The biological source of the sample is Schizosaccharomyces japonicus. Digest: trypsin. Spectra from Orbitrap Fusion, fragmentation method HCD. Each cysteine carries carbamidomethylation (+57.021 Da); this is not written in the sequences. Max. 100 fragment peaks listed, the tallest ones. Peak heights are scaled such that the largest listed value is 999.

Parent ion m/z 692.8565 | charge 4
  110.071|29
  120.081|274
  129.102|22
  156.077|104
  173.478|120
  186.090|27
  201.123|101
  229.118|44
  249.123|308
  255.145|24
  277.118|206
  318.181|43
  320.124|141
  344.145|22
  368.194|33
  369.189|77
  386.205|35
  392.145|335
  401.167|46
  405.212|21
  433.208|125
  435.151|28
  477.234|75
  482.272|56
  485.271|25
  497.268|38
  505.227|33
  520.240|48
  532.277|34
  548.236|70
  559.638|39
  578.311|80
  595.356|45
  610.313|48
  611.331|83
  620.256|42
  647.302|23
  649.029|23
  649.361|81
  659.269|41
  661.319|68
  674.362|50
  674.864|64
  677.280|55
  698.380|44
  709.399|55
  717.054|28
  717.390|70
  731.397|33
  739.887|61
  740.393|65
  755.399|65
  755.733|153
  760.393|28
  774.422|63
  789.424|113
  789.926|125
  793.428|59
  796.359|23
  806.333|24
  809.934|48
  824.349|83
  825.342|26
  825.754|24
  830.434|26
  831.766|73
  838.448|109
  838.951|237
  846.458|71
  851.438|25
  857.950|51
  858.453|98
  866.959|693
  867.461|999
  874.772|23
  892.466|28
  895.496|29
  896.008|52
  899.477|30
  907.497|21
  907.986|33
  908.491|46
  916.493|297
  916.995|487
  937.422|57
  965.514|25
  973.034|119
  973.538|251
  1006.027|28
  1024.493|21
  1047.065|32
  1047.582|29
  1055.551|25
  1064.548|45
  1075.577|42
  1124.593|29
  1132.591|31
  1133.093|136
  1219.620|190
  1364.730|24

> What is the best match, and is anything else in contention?
FEDIDGFLVGGASLKPEFHNIINVH (99%)

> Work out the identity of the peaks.
H immonium at 110.071 | F immonium at 120.081 | y1 at 156.077 | SL internal at 201.123 | DI internal at 229.118 | a2 at 249.123 | y2 at 255.145 | b2 at 277.118 | GFL internal at 318.181 | DGF internal at 320.124 | DID internal at 344.145 | y3 at 369.189 | b3 at 392.145 | DIDG internal at 401.167 | IDGF internal at 433.208 | a4 at 477.234 | y4 at 482.272 | y8^2 at 497.268 | b4 at 505.227 | y16^3 at 578.311 | y5 at 595.356 | y10^2 at 610.313 | y17^3 at 611.331 | b5 at 620.256 | y18^3 at 649.029 | b6-H2O at 659.269 | y11^2 at 674.362 | y11^2+i at 674.864 | b6 at 677.280 | y6 at 709.399 | y20^3 at 717.054 | y20^3+i at 717.390 | y21^3 at 755.399 | y21^3+i at 755.733 | y13^2 at 774.422 | b7-H2O at 806.333 | y14^2 at 809.934 | b7 at 824.349 | y15^2 at 838.448 | y7 at 846.458 | y16-H2O^2 at 857.950 | y16-NH3^2 at 858.453 | y16^2 at 866.959 | y16^2+i at 867.461 | y17-H2O^2 at 907.497 | y17-NH3^2 at 907.986 | y17-NH3^2+i at 908.491 | y17^2 at 916.493 | y17^2+i at 916.995 | b8 at 937.422 | y18^2 at 973.034 | y18^2+i at 973.538 | y21^2 at 1132.591 | y10 at 1219.620

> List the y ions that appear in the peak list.
y1, y2, y3, y4, y5, y6, y7, y8, y10, y11, y13, y14, y15, y16, y17, y18, y20 and y21.